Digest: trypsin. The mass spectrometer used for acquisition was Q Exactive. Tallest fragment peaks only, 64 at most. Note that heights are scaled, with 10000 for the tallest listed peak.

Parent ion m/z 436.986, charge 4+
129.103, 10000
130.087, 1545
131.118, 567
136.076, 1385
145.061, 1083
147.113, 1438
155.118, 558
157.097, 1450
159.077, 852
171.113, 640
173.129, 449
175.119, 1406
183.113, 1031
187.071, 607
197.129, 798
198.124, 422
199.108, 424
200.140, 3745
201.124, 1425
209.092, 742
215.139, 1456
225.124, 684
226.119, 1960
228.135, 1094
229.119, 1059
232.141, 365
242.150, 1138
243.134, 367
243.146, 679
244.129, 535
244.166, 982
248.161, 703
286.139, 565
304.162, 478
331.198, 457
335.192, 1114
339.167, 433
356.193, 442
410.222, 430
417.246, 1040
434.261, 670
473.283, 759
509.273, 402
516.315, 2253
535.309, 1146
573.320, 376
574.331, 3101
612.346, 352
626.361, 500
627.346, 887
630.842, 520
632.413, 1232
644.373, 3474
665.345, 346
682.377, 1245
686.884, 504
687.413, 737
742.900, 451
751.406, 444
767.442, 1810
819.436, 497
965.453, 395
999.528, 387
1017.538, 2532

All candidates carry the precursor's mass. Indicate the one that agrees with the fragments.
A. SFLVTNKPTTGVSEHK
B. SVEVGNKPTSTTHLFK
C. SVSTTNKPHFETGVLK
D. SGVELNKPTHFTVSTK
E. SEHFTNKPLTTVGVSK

The answer is D. Count of matched b and y ions: 1 for A, 2 for B, 1 for C, 15 for D and 1 for E.

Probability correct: 0.99
Marked peaks: {"147.113": "y1 +K", "248.161": "y2 +T", "335.192": "y3 +S", "434.261": "y4 +V", "535.309": "y5 +T", "682.377": "y6 +F", "819.436": "y7 +H", "410.222": "y7^2", "1017.538": "y9 +PT", "509.273": "y9^2", "573.320": "y10^2 +K", "686.884": "y12^2 +LN", "751.406": "y13^2 +E", "145.061": "b2 +SG", "244.129": "b3 +V", "129.103": "y1-18", "130.087": "y1-17", "665.345": "y6-17", "999.528": "y9-18", "226.119": "b3-18", "286.139": "int(GVE)"}